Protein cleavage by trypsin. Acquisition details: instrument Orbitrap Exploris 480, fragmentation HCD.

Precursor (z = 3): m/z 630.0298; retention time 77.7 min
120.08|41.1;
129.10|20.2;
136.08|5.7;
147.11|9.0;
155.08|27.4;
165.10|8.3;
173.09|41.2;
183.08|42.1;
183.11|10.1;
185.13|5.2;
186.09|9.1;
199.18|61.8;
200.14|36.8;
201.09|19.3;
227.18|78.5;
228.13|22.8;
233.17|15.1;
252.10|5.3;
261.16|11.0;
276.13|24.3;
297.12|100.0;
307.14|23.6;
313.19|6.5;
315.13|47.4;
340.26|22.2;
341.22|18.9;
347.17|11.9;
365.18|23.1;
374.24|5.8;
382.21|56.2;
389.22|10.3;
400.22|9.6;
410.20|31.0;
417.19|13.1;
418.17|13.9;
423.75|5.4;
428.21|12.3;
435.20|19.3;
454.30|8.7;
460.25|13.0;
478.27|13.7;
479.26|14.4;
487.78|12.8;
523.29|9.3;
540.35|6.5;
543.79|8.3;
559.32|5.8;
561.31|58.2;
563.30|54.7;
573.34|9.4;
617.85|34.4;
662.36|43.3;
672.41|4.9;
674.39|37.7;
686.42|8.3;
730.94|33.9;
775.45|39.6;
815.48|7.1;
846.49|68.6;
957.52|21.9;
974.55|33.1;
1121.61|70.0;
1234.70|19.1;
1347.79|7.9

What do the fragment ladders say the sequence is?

The neutral mass of the precursor (m/z 630.0298, 3+) is 1887.068 Da.

y-ion series, C-terminus onward, starting at 19.018 (water plus a proton):
y1 147.11: +128.09 = K
y2 307.14: +160.03 = C(+57.02)
y3 435.20: +128.06 = Q
y4 563.30: +128.10 = K
y5 662.36: +99.06 = V
y6 775.45: +113.09 = L/I
y7 846.49: +71.04 = A
y8 974.55: +128.06 = Q
y9 1121.61: +147.06 = F
y10 1234.70: +113.09 = L/I
y11 1347.79: +113.09 = L/I
Delta (MH+ - last y): 540.28 = an open gap

Starting from a proton (1.007), the b series reads from the N-terminus:
b2 201.09: +200.08 = a gap that fits A + E (order open)
b3 315.13: +114.04 = N
b4 428.21: +113.08 = L/I

Joining the ladders at b 428.21 and y 1347.79: 113.08 = L/I

Together the steps give [200.08]NLLLLFQALVKQC[Carbamidomethyl]K, with each open stretch written as its mass. L is written for L/I.

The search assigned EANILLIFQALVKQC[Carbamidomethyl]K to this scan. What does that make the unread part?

EA accounts for the 200.08 gap (calc. 200.080).
Its calculated mass is 1887.065 Da, and the precursor gives 1887.068.

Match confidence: high
What each peak is: immonium F 120.08 | y(1)-H2O 129.10 | y(1) 147.11 | a(2) 173.09 | b(2)-H2O 183.08 | internal AL 185.13 | internal AN 186.09 | internal IL-CO 199.18 | internal NI-CO 200.14 | b(2) 201.09 | internal IL 227.18 | internal NI 228.13 | internal IF-CO 233.17 | internal IF 261.16 | internal FQ 276.13 | b(3)-H2O 297.12 | y(2) 307.14 | internal QAL 313.19 | b(3) 315.13 | internal ILL 340.26 | internal NIL 341.22 | internal FQA 347.17 | internal LIF 374.24 | internal IFQ 389.22 | a(4) 400.22 | b(4)-H2O 410.20 | y(3)-H2O 417.19 | y(3)-NH3 418.17 | y(7)++ 423.75 | b(4) 428.21 | y(3) 435.20 | internal NILL 454.30 | internal IFQA 460.25 | y(8)-NH3++ 479.26 | y(8)++ 487.78 | b(5)-H2O 523.29 | y(9)++ 561.31 | y(4) 563.30 | y(10)++ 617.85 | y(5) 662.36 | y(11)++ 674.39 | y(12)++ 730.94 | y(6) 775.45 | y(7) 846.49 | y(8)-NH3 957.52 | y(8) 974.55 | y(9) 1121.61 | y(10) 1234.70 | y(11) 1347.79